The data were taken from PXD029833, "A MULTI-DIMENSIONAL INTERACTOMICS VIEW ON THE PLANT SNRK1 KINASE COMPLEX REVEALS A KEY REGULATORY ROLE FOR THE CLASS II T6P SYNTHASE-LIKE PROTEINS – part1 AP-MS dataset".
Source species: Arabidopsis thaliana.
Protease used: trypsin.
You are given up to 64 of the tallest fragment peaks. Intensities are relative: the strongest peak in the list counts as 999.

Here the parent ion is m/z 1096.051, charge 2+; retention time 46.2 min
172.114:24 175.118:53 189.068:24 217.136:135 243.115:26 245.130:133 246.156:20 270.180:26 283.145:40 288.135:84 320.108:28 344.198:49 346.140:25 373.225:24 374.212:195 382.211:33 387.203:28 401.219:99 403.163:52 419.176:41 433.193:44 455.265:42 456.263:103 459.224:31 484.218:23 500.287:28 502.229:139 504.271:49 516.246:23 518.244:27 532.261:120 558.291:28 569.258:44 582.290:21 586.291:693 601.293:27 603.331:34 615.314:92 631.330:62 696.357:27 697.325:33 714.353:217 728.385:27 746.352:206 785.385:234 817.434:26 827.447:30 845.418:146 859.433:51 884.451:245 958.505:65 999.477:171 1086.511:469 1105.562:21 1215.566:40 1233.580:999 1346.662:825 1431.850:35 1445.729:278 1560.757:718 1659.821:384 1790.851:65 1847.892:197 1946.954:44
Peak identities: 175.118 is y1+, 189.068 is internal-GM, 217.136 is a2+, 245.130 is b2+, 246.156 is y2+, 270.180 is internal-LVG, 288.135 is internal-VGM, 344.198 is b3+, 346.140 is internal-MVD, 373.225 is a4+, 374.212 is y3+, 387.203 is internal-VGMV, 401.219 is b4+, 403.163 is internal-GMVD, 532.261 is b5+, 569.258 is y5-NH3+, 586.291 is y5+, 603.331 is a6+, 631.330 is b6+, 697.325 is y6-NH3+, 714.353 is y6+, 746.352 is b7+, 785.385 is y7+, 845.418 is b8+, 884.451 is y8+, 958.505 is b9+, 999.477 is y9+, 1086.511 is y10+, 1105.562 is b10+, 1215.566 is y11-H2O+, 1233.580 is y11+, 1346.662 is y12+, 1445.729 is y13+, 1560.757 is y14+, 1659.821 is y15+, 1790.851 is y16+, 1847.892 is y17+, 1946.954 is y18+
Assignment: MLVGMVDVIFSDVAQPDQAR, very strong
Molecular formula: C95H155N25O30S2; Intensity explained: 87%; Bond coverage: 17 of 19; Order taken from the database: M1-L2, P16-D17